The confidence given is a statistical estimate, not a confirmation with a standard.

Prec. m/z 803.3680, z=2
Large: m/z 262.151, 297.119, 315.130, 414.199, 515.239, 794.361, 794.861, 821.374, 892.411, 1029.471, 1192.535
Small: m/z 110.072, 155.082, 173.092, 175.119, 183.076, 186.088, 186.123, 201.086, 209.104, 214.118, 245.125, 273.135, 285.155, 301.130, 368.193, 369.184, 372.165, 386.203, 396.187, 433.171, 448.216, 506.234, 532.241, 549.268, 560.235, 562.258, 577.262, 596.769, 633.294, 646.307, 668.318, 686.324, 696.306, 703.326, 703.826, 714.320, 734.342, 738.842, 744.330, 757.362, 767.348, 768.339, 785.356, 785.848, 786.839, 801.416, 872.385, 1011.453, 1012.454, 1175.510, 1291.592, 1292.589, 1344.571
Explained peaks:
110.072,imm. H
173.092,a2
175.119,y1
183.076,b2-H2O
186.088,internal AN
186.123,internal NV-CO
201.086,b2
209.104,internal HA
214.118,internal NV
245.125,y2-NH3
262.151,y2
273.135,internal YH-CO
285.155,internal ANV
297.119,b3-H2O
301.130,internal YH
315.130,b3
372.165,internal YHA
386.203,a4
396.187,b4-H2O
414.199,b4
448.216,y4
506.234,y10-H2O^2
515.239,y10^2
549.268,a5
560.235,b5-NH3
562.258,y5
577.262,b5
596.769,y11^2
633.294,y6
646.307,y12^2
686.324,a6
696.306,b6-H2O
703.326,y13^2
703.826,y13^2 M+1
714.320,b6
734.342,y7
738.842,y14^2
757.362,a7
767.348,b7-H2O
785.356,b7
794.361,prec-H2O^2
794.861,prec-H2O^2 M+1
821.374,y8
872.385,b8
892.411,y9
1011.453,y10-H2O
1029.471,y10
1175.510,y11-NH3
1192.535,y11
1291.592,y12
1292.589,y12 M+1
1344.571,b13
Sequence: EANVYHASTANGESR
How sure: 99%
PTMs: none
Calculated mass: 1604.7179 Da
Precursor mass error: +2.2 ppm
Cleavages seen: 13 of 14
Neutral mass: 1604.721 Da
Order not shown by the fragments: G12-E13

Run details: Sample organism: Homo sapiens. Proteolysis: trypsin. Acquired with HCD fragmentation.